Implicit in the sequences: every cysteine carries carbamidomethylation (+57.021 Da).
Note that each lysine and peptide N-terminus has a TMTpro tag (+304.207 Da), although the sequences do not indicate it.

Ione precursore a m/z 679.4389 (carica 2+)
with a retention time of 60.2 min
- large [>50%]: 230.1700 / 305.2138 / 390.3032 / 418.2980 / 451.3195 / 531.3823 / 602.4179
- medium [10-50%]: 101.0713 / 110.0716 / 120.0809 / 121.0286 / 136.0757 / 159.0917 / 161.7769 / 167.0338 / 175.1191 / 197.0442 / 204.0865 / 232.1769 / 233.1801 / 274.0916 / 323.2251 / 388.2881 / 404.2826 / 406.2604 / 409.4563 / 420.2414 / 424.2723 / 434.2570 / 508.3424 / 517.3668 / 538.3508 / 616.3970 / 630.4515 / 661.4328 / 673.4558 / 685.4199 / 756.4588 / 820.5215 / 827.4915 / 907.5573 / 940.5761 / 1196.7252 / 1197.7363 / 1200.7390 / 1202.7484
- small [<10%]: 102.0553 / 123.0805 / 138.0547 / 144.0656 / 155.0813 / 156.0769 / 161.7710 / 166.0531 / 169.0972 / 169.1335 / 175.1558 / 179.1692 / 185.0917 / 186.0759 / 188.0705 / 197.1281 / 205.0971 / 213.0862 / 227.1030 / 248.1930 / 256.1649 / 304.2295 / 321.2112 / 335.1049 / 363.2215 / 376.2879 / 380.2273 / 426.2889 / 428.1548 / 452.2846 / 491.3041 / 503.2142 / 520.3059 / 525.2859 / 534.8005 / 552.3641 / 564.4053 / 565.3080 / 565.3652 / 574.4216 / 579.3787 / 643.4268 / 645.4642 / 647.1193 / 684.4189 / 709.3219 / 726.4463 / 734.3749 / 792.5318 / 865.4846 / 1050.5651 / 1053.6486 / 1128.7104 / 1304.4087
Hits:
1. ILAAFSK, probability 0.98
Modifications: only the fixed ones; Precursor error: +0.5 ppm; Intensity explained: 45%; Measured neutral mass: 1356.863 Da; Stretches of unproven order: none
Fragment assignments:
120.08 → imm F
256.16 → internal LAA
305.21 → intact tag
390.30 → a1
418.30 → b1
451.32 → y1
531.38 → b2
538.35 → y2
574.42 → a3
602.42 → b3
645.46 → a4
673.46 → b4
685.42 → y3
756.46 → y4
792.53 → a5
820.52 → b5
827.49 → y5
907.56 → b6
940.58 → y6

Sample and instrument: Sample species: Homo sapiens. Digestion: trypsin. Run on Q Exactive, fragmented with HCD.